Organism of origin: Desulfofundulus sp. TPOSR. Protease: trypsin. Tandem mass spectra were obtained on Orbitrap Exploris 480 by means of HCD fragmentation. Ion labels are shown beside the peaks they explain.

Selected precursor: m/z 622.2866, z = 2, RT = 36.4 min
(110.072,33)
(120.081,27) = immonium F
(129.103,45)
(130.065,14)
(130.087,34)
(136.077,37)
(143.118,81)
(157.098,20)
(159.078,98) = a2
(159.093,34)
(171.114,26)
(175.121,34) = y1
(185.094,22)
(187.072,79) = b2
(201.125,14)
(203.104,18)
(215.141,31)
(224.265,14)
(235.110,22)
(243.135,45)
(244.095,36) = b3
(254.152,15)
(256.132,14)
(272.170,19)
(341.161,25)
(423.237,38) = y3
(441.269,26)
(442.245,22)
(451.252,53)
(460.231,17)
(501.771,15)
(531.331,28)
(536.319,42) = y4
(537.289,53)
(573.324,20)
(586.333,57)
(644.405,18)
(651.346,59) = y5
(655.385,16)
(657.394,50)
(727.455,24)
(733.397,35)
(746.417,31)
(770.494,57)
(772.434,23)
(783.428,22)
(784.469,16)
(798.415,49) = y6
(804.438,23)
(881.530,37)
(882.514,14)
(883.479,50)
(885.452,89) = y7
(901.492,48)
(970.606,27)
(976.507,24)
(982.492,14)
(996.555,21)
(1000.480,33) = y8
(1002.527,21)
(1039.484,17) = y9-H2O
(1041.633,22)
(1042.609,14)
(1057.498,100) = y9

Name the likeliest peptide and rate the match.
{"DAGDSFDIFTR": "99%"}

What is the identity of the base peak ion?
m/z 1057.498, ion y9, the last 9 residues (GDSFDIFTR), charge 1+.